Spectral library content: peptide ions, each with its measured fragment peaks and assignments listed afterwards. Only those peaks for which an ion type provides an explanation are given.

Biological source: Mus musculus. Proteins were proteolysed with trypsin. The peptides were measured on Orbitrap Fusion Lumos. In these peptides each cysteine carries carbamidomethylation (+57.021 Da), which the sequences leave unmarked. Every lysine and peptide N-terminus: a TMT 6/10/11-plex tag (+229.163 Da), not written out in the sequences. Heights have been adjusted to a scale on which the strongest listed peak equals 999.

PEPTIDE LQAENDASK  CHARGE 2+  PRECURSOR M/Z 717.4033
230.170 999 tag ion
315.259 145 a1
343.254 202 b1
376.275 247 y1
443.318 64 a2
463.307 84 y2
471.312 214 b2
514.354 33 a3
534.344 250 y3
542.349 95 b3
649.373 62 y4
671.391 94 b4
763.414 74 y5
785.437 32 b5
892.455 55 y6
900.461 207 b6
963.492 91 y7
971.498 47 b7
1074.521 35 y8-17
1091.551 103 y8
Estimated confidence: 0.99

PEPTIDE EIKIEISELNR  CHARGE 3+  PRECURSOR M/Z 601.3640
102.055 78 Imm-E
112.087 104 Imm-R-17
158.092 146 y1-17
175.118 586 y1
217.082 74 int. SE
230.169 999 tag ion
243.133 70 int. IE
272.135 278 y2-17
289.161 97 y2
331.217 278 a1
359.212 581 b1
402.246 270 y3
444.302 108 a2
472.296 196 b2
618.320 134 y5
627.398 69 b7-18(2+)
700.923 249 b8(2+)
731.404 270 y6
801.559 129 a3
829.553 191 b3
860.446 150 y7
914.643 128 a4
942.638 121 b4
973.530 183 y8
1043.684 96 a5
1071.680 632 b5
1184.765 189 b6
1271.796 212 b7
1382.831 71 b8-18
1443.876 82 y10
1513.927 90 b9
Estimated confidence: 0.99

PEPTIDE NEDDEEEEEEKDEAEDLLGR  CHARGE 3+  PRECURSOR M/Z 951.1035
175.118 410 y1
230.170 746 tag ion
344.213 190 b1
458.308 999 y4
588.282 294 b3
703.310 286 b4
773.415 153 y7
832.352 205 b5
902.455 273 y8
917.915 173 b11(2+)
945.430 180 p-17(3+)
961.397 179 b6
975.424 270 b12(2+)
1090.434 170 b7
2149.013 166 y16
2393.998 512 b16
Estimated confidence: 0.99